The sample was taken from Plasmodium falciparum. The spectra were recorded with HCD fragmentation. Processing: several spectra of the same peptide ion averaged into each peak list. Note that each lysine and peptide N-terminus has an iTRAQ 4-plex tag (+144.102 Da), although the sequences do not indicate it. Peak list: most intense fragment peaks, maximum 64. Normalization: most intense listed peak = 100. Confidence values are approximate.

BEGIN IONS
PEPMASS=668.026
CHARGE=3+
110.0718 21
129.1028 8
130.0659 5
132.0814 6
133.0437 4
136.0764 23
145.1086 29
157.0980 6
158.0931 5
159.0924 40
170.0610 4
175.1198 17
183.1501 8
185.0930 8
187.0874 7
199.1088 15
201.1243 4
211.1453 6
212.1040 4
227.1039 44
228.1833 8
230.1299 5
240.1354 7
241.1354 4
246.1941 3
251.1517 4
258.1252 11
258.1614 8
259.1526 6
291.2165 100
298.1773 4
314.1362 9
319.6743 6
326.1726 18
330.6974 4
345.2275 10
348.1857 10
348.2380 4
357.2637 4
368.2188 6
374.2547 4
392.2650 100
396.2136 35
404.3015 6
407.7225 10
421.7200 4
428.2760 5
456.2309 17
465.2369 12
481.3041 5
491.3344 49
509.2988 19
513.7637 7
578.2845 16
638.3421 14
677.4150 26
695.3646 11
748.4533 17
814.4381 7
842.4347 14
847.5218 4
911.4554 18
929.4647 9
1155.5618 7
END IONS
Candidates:
1. NHIEGFSPEVAWVTK: 0.99
Taxon: Plasmodium falciparum | Residues whose order the peaks leave open: none
Interpreted peaks:
| m/z | ion |
|---|---|
| 291.2165 | y1+ |
| 392.2650 | y2+ |
| 491.3344 | y3+ |
| 677.4150 | y4+ |
| 748.4533 | y5+ |
| 847.5218 | y6+ |
| 259.1526 | b1+ |
| 396.2136 | b2+ |
| 509.2988 | b3+ |
| 638.3421 | b4+ |
| 319.6743 | b4++ |
| 695.3646 | b5+ |
| 348.1857 | b5++ |
| 842.4347 | b6+ |
| 421.7200 | b6++ |
| 929.4647 | b7+ |
| 465.2369 | b7++ |
| 513.7637 | b8++ |
| 1155.5618 | b9+ |
| 578.2845 | b9++ |
| 374.2547 | y2-H2O+ |
| 330.6974 | y4-NH3++ |
| 911.4554 | b7-H2O+ |
| 456.2309 | b7-H2O++ |
| 368.2188 | a2+ |
| 481.3041 | a3+ |
| 814.4381 | a6+ |
| 157.0980 | int SP-CO |
| 185.0930 | int SP |
| 199.1088 | int PE-CO |
| 201.1243 | int VT |
| 227.1039 | int PE |
| 230.1299 | int AW-CO |
| 251.1517 | int HI |
| 258.1252 | int AW |
| 314.1362 | int SPE |
| 326.1726 | int PEV |
| 110.0718 | H immonium |
| 159.0924 | W immonium |
| 145.1086 | whole tag |